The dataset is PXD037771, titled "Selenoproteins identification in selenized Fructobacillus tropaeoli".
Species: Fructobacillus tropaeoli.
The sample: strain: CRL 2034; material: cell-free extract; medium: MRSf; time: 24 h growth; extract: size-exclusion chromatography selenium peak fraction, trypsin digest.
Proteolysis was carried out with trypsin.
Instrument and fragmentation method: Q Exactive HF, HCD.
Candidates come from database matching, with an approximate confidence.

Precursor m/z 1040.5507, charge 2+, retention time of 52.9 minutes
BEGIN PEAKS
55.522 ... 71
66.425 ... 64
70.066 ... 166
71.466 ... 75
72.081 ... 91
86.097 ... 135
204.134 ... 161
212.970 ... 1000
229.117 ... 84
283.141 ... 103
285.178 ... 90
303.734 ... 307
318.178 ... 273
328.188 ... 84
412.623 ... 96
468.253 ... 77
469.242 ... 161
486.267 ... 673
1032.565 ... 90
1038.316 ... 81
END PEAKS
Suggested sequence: VEVVLRPEDLDLTDPANGK
Certainty: 90%
Elemental formula: C90H150N24O32
Mass error: +1.0 ppm
Bond coverage: 5 of 18
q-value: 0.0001
Observed mass: 2079.087 Da
Peak identities:
BEGIN PEAKS
55.522 ... 71 ?
66.425 ... 64 ?
70.066 ... 166 immonium P
71.466 ... 75 ?
72.081 ... 91 immonium V
86.097 ... 135 immonium L/I
204.134 ... 161 y2
212.970 ... 1000 ?
229.117 ... 84 b2
283.141 ... 103 internal-PAN
285.178 ... 90 ?
303.734 ... 307 ?
318.178 ... 273 y3
328.188 ... 84 b3
412.623 ... 96 ?
468.253 ... 77 ?
469.242 ... 161 y5-NH3
486.267 ... 673 y5
1032.565 ... 90 ?
1038.316 ... 81 ?
END PEAKS